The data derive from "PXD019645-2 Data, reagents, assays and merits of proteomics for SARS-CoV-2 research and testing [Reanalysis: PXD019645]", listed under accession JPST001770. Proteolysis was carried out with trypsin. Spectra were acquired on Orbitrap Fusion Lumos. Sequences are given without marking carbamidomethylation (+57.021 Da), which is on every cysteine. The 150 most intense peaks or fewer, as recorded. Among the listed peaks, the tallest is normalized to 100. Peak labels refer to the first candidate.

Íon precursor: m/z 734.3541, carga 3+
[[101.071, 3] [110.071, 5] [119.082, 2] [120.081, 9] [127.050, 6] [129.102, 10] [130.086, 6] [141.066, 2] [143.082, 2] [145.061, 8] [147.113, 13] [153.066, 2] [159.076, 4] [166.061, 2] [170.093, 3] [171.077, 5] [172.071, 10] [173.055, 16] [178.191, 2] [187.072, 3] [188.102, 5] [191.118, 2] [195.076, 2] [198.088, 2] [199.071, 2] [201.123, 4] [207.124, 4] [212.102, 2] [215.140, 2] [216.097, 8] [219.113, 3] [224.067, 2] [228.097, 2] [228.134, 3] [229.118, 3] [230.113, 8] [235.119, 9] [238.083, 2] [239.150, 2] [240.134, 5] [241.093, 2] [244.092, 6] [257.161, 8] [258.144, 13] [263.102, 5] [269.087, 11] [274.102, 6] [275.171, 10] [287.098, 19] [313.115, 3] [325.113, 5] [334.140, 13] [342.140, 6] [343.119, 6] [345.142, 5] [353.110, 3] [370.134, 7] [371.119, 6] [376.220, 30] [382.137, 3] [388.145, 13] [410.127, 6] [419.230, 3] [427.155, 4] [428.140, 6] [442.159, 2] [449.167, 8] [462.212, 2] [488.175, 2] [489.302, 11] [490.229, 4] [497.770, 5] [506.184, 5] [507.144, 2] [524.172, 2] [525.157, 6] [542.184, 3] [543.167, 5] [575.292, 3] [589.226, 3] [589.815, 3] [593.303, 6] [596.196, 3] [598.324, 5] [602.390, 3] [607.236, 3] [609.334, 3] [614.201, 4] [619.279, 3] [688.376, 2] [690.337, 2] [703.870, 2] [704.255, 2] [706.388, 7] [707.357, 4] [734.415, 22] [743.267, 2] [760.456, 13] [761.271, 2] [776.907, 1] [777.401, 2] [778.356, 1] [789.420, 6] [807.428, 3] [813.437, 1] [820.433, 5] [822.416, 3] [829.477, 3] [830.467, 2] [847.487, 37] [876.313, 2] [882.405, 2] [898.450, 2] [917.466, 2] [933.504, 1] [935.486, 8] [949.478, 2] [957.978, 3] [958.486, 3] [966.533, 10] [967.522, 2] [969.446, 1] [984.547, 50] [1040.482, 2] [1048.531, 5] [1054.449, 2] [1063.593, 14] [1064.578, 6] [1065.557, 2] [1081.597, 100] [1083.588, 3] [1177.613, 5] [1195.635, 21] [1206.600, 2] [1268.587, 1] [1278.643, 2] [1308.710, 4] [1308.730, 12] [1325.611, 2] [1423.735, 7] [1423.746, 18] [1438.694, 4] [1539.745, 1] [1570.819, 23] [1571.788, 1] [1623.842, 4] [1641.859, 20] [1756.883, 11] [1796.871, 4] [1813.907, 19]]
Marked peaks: 1081.597 is y(10) | 984.547 is y(9) | 847.487 is y(8) | 376.220 is y(3) | 1570.819 is y(14) | 1195.635 is y(11) | 1641.859 is y(15) | 1813.907 is y(17) | 287.098 is b(3) | 1423.746 is y(13) | 173.055 is b(2) | 1063.593 is y(10)-H2O | 388.145 is b(4) | 258.144 is y(2)-NH3 | 760.456 is y(7) | 147.113 is y(1) | 334.140 is DAF internal | 1308.730 is y(12) | 489.302 is y(4) | 269.087 is b(3)-H2O | 1756.883 is y(16) | 172.071 is GN internal | 129.102 is y(1)-H2O | 275.171 is y(2) | 966.533 is y(9)-H2O | 120.081 is Imm-F | 235.119 is PH internal | 257.161 is y(2)-H2O | 216.097 is NT internal | 230.113 is TQ internal | 145.061 is a(2) | 449.167 is DAFD internal | 370.134 is b(4)-H2O | 244.092 is GDA internal | 274.102 is TGD internal | 371.119 is b(4)-NH3 | 593.303 is PHSGTI internal | 130.086 is y(1)-NH3 | 428.140 is b(5)-NH3 | 1064.578 is y(10)-NH3 | 543.167 is b(6)-NH3 | 263.102 is FD internal | 345.142 is TGDA internal | 598.324 is y(11)^2 | 110.071 is Imm-H | 188.102 is NT-CO internal | 201.123 is DI-CO internal | 427.155 is b(5)-H2O | 614.201 is b(7)-NH3 | 159.076 is TG internal | 1623.842 is y(15)-H2O | 490.229 is FDIN internal | 1796.871 is y(17)-NH3 | 207.124 is PH-CO internal | 101.071 is Imm-Q | 187.072 is DA internal | 602.390 is y(5) | 229.118 is DI internal | 589.815 is y(11)-NH3^2 | 958.486 is y(18)^2 13C | 228.134 is IN internal | 957.978 is y(18)^2 | 219.113 is AF internal | 829.477 is y(8)-H2O | 542.184 is b(6)-H2O | 777.401 is y(14)-NH3^2 | 761.271 is b(8)-NH3 | 191.118 is AF-CO internal | 198.088 is NT-H2O internal | 212.102 is NP internal | 830.467 is y(8)-NH3 | 215.140 is TI internal | 967.522 is y(9)-NH3 | 703.870 is y(13)-NH3^2 | 898.450 is y(17)-H2O^2 | 141.066 is TG-H2O internal | 776.907 is y(14)-H2O^2
ID: DGNTGDAFDINPHSGTIITQK
Confidence: 99%
Other candidates: -
Modifications: none
Monoisotopic mass: 2200.0396 Da
Share of listed intensity explained: 75%
Observed mass: 2200.040 Da
Order taken from the database: D1-G2, G15-T16